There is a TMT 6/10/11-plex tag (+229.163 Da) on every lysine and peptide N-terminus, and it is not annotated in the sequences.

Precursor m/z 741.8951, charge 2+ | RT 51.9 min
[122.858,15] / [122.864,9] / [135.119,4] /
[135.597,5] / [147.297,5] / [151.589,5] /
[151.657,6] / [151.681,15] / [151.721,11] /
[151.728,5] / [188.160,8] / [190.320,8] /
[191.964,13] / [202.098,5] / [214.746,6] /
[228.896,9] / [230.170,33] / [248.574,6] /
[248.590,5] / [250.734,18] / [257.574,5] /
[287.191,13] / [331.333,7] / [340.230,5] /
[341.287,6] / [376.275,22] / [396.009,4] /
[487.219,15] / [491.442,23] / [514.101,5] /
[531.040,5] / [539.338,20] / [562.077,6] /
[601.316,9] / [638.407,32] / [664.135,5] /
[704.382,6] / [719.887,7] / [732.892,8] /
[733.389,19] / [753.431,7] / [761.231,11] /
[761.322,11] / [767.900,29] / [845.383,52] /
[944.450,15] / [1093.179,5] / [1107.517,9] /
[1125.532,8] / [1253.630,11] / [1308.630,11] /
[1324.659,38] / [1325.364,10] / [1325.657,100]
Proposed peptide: GANEEDVYK
Estimated probability: 99%
Could also be: none close
Modified residues: only the fixed ones; Monoisotopic mass: 1481.7768 Da; Precursor error: -0.8 ppm; Bond coverage: 6 of 8; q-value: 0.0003
Matched peaks: tag ion at 230.170 | b1 at 287.191 | y1 at 376.275 | y2 at 539.338 | b4 at 601.316 | y3 at 638.407 | p-H2O²⁺ at 732.892 | y4 at 753.431 | b6 at 845.383 | b7 at 944.450 | b8 at 1107.517

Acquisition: Sample origin: Lacticaseibacillus rhamnosus. Sample conditions: strain: BS-Pro-8 (KCTC 15876BP); material: bacterial vesicles (extracellular vesicles and cell-derived vesicles, pooled); method: TMT 6-plex, nano-LC C18, Orbitrap Exploris 480; tmt channels: extracellular vesicles and cell-derived vesicles. The proteins underwent trypsin digestion. The technique used to fragment the peptides was HCD.